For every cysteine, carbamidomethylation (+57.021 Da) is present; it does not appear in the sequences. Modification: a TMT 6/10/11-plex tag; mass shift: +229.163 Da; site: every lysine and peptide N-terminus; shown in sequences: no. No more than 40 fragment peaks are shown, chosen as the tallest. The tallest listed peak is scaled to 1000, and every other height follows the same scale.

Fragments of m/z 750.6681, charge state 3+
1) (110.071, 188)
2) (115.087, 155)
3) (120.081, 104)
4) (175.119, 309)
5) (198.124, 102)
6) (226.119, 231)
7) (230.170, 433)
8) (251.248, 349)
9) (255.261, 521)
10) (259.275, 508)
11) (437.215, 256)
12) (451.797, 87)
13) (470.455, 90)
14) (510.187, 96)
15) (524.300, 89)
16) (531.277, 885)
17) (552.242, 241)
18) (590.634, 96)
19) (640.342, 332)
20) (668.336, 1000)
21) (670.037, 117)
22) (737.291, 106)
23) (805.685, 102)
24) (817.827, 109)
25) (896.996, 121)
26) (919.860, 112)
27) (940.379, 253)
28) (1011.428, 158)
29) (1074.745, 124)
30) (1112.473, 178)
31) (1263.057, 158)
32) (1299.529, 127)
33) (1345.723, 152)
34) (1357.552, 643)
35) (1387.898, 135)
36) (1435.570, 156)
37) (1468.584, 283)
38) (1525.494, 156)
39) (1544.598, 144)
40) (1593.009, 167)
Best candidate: WDHPQMNTACLDDFDR
P(correct): 99%
Molecular formula: C93[13C]4H141N26[15N]O31S2; Bonds covered: 9 of 15; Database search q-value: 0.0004; Organism: Mytilus galloprovincialis; Neutral mass: 2248.982 Da
Labelled peaks: 175.12 -> y1; 437.22 -> y3; 552.24 -> y4; 940.38 -> y7; 1011.43 -> y8; 1112.47 -> y9; 1357.55 -> y11; 531.28 -> b2; 668.34 -> b3; 1468.58 -> y12-NH3; 640.34 -> a3; 198.12 -> internal PQ-CO; 226.12 -> internal PQ; 110.07 -> Imm-H; 120.08 -> Imm-F; 230.17 -> tag ion

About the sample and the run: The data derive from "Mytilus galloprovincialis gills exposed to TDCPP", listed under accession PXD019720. Species of origin: Mytilus galloprovincialis. The sample: run type: fraction series; material: gills; mixed conditions: control, solvent control (acetone) and TDCPP 10 µg/L at 7 and 28 days; extract: high pH reversed-phase peptide fraction; fraction: fraction 3. Protein cleavage by trypsin. Spectra were acquired on LTQ Orbitrap Elite.